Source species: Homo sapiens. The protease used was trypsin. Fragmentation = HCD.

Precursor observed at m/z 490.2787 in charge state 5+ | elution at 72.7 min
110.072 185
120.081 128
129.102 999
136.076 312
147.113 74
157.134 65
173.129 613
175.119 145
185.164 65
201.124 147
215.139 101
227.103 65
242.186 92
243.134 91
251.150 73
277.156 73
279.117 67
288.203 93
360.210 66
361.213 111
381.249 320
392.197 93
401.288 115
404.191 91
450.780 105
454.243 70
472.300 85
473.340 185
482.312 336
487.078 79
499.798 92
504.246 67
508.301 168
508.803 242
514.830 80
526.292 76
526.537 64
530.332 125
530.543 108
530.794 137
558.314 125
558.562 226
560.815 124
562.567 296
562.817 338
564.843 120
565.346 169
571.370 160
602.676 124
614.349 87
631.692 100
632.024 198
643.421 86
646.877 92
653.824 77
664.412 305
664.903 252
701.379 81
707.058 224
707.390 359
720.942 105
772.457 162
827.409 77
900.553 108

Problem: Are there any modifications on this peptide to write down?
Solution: No, none to report.

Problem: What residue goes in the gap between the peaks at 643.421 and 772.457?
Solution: Taking the difference yields 129.036, in agreement with glutamate (E), residue mass 129.043.

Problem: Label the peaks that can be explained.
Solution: 175.119 [y1 +R]; 288.203 [y2 +L]; 401.288 [y3 +I]; 530.332 [y4 +E]; 643.421 [y5 +I]; 772.457 [y6 +E]; 900.553 [y7 +K]; 450.780 [y7 2+]; 514.830 [y8 2+ +K]; 571.370 [y9 2+ +L]; 381.249 [y9 3+]; 720.942 [y12 2+ +IAD]; 602.676 [y16 3+]; 631.692 [y17 3+ +S]; 707.058 [y19 3+ +PE]; 201.124 [b2 +SL]; 504.246 [b10 2+]; 653.824 [b13 2+ +IAD]; 173.129 [a2]; 110.072 [immonium H]; 632.024 [y17 3+ 13C]; 707.390 [y19 3+ 13C]

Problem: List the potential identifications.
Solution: SLKPESGGNHIADLKKEIEILR (0.99)